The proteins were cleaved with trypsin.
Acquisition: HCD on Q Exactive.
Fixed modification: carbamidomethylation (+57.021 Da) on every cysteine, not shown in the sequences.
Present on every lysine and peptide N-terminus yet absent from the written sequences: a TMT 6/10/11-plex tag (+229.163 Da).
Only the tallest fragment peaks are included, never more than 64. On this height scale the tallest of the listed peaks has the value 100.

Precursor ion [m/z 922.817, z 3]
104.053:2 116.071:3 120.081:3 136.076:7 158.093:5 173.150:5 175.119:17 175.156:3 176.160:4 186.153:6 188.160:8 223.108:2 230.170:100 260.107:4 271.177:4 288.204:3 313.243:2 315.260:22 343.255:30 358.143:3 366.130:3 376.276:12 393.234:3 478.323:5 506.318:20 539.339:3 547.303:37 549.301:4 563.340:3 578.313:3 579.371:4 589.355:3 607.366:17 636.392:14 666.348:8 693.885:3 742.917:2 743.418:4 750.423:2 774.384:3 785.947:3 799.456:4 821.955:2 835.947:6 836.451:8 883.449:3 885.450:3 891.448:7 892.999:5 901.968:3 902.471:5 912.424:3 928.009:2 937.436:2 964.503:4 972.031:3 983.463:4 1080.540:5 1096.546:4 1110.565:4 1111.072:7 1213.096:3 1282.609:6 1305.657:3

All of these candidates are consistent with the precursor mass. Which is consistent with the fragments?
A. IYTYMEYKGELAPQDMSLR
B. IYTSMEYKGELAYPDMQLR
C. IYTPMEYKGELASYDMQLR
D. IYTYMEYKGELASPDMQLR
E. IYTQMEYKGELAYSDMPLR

IYTPMEYKGELASYDMQLR, labeled C. b and y ion matches: 6 for A, 8 for B, 17 for C, 8 for D and 6 for E.

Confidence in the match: secure
Ions assigned:
cleaved tag	230.170
y4	547.303
b1	343.255
a1	315.260
b2	506.318
y1	175.119
b3	607.366
b10++ iso1	836.451
immonium Y	136.076
b15++ iso1	1111.072
y11	1282.609
b10++	835.947
y1-NH3	158.093
y13++ iso1	902.471
y16++	1080.540
a2	478.323
y9	1096.546
a3	579.371
b6	964.503
b15++	1110.565
y8	983.463
y2-NH3	271.177
internal-MQ	260.107
b8++ iso1	743.418
y13++	901.968
y7	912.424
b3-H2O	589.355
y2	288.204
internal-PME	358.143
internal-SYD	366.130
immonium M	104.053
b12++	928.009
b8++	742.917